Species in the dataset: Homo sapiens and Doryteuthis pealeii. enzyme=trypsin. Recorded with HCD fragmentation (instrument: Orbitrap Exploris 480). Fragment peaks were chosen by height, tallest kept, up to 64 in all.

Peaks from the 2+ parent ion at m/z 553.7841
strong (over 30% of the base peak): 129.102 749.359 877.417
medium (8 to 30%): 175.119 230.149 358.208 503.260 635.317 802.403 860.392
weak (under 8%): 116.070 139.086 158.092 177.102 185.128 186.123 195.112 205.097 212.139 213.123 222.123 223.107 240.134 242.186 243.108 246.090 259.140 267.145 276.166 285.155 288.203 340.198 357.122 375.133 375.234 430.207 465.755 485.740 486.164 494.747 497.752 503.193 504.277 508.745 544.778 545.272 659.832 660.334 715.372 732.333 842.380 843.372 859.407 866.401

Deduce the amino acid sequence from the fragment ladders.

Converting the precursor at m/z 553.7841 (2+) to neutral mass gives 1105.554 Da.

The y series is read from the C-terminus and starts from water plus a proton (19.018):
y1 175.119: +156.101 = R
y2 276.166: +101.047 = T
y3 375.234: +99.068 = V
y4 504.277: +129.043 = E
y5 635.317: +131.040 = M
y6 749.359: +114.042 = N
y7 877.417: +128.058 = Q
Mass difference, last y ion to MH+: 229.14 = possibly K + T (order not shown)

From a start of one proton (1.007), the b ions read from the N-terminal end:
b2 230.149: +229.142 = possibly K + T (order not shown)
b3 358.208: +128.059 = Q
b? 732.333: +374.125 = a gap that this step does not resolve
Interval from the last b ion to the full peptide (MH+ less H2O): 356.22 = a gap that this step does not resolve

Result: (229.142 Da)QNMEVTR, incomplete where a mass is shown.

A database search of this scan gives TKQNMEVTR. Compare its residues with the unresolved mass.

229.142: TK, 229.143 by calculation
Its calculated mass is 1105.555 Da, and the precursor gives 1105.554.

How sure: secure
Peak labels: y1-NH3 = 158.09, y1 = 175.12, b2-H2O = 212.14, b2-NH3 = 213.12, b2 = 230.15, int QN = 243.11, int NM = 246.09, y2-NH3 = 259.14, y2 = 276.17, b3-H2O = 340.20, int NME-H2O = 357.12, b3 = 358.21, int NME = 375.13, y3 = 375.23, y7-H2O^2 = 430.21, y8-NH3^2 = 494.75, int QNME = 503.19, y8^2 = 503.26, y4 = 504.28, prec-H2O^2 = 544.78, prec-NH3^2 = 545.27, y5 = 635.32, b6 = 732.33, y6 = 749.36, y7-H2O = 859.41, y7-NH3 = 860.39, y7 = 877.42